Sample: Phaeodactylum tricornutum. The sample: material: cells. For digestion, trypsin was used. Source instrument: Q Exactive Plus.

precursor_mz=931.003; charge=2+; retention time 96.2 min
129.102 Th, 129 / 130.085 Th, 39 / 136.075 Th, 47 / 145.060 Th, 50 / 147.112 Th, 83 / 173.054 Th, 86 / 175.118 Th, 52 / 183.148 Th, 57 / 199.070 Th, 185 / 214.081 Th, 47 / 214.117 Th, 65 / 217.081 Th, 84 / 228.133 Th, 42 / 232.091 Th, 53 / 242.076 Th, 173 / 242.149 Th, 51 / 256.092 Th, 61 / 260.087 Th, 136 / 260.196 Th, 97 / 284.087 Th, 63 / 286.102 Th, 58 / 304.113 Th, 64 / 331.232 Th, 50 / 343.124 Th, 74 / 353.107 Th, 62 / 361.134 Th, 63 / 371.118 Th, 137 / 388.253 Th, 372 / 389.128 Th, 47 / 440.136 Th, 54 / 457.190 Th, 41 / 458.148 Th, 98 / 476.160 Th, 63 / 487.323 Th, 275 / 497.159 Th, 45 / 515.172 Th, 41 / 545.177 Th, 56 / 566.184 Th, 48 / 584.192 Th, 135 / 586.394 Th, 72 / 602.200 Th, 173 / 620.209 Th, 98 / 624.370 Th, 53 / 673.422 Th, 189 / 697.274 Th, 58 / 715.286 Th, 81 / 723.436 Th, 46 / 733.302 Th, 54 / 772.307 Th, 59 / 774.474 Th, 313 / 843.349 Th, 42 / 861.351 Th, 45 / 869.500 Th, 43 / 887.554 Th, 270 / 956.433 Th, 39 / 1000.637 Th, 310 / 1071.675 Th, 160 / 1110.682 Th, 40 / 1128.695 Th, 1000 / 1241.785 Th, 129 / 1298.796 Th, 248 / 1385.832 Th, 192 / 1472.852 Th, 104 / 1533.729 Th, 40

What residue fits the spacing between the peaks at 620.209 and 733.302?
Gap of 113.093 observed, consistent with residue mass 113.084 for leucine or isoleucine (L/I).

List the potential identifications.
DGSESSGIGALLTSVVGALK
Reliability: secure, 99%

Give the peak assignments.
129.102 [y1-H2O], 130.085 [y1-NH3], 145.060 [a2], 147.112 [y1], 173.054 [b2], 199.070 [internal SE-H2O], 217.081 [internal SE], 228.133 [internal GIG], 232.091 [a3], 242.076 [b3-H2O], 242.149 [internal IGA], 260.087 [b3], 260.196 [y2], 286.102 [internal SES-H2O], 304.113 [internal SES], 331.232 [y3], 361.134 [a4], 371.118 [b4-H2O], 388.253 [y4], 389.128 [b4], 458.148 [b5-H2O], 476.160 [b5], 487.323 [y5], 545.177 [b6-H2O], 586.394 [y6], 602.200 [b7-H2O], 620.209 [b7], 673.422 [y7], 715.286 [b8-H2O], 733.302 [b8], 772.307 [b9-H2O], 774.474 [y8], 843.349 [b10-H2O], 861.351 [b10], 887.554 [y9], 956.433 [b11-H2O], 1000.637 [y10], 1071.675 [y11], 1110.682 [y12-H2O], 1128.695 [y12], 1241.785 [y13], 1298.796 [y14], 1385.832 [y15], 1472.852 [y16]

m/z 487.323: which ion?
m/z 487.323 is assigned as y5, that is, the last 5 residues (VGALK), charge 1+.